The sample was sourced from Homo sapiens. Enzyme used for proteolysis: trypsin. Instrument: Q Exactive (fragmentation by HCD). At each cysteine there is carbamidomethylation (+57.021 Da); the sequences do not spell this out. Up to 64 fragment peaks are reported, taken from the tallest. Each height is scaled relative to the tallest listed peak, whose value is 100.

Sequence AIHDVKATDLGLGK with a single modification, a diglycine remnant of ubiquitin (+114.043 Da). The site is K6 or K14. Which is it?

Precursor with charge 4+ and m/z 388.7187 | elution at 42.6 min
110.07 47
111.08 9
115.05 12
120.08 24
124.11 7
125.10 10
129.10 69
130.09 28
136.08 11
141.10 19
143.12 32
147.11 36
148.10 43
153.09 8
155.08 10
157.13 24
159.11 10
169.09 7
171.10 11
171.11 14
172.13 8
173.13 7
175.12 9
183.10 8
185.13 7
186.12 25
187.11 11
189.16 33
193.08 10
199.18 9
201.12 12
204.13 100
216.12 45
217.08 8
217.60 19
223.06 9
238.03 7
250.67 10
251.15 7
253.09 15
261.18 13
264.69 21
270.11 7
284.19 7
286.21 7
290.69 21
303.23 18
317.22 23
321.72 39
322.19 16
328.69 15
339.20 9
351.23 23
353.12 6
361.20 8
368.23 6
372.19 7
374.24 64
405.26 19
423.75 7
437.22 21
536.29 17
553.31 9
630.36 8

K6 accounts for y1 at 147.11, y2 at 204.13 and y4 at 374.24, which K14 cannot do. The modification sits at K6, so the peptide is AIHDVK[+114.0429]ATDLGLGK.

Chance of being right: 99%
Peak annotations: 110.07 [imm H] | 129.10 [y1-H2O] | 130.09 [y1-NH3] | 147.11 [y1] | 157.13 [a2] | 159.11 [y3 2+] | 185.13 [b2] | 186.12 [y2-H2O] | 187.11 [y2-NH3] | 204.13 [y2] | 317.22 [y3] | 322.19 [b3] | 374.24 [y4] | 437.22 [b4] | 536.29 [b5]